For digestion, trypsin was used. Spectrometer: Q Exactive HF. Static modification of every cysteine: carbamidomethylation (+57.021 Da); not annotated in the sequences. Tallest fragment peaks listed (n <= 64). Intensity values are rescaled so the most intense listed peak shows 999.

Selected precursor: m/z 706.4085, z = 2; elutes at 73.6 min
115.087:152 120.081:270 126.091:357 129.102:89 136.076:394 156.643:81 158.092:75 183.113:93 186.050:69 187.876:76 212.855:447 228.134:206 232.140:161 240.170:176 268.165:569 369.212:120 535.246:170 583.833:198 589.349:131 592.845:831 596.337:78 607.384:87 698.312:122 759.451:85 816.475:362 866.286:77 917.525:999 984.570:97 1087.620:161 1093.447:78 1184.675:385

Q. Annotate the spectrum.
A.
126.091  imm. K(ac)-NH3
158.092  y1-NH3+
228.134  b2+
232.140  y2+
240.170  int PK(+42.01)-CO
268.165  int PK(+42.01)
369.212  int PK(+42.01)T
583.833  y11-H2O++
589.349  y5+
592.845  y11++
596.337  b5+
759.451  y7+
816.475  y8+
917.525  y9+
1087.620  y10+
1184.675  y11+

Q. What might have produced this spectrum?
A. INPK(+42.01)TGGIIMLGR, 99%

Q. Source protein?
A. Acetoacetyl-CoA synthetase (Aacs, Q9D2R0), residues 527 to 539.

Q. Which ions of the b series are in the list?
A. b2 and b5.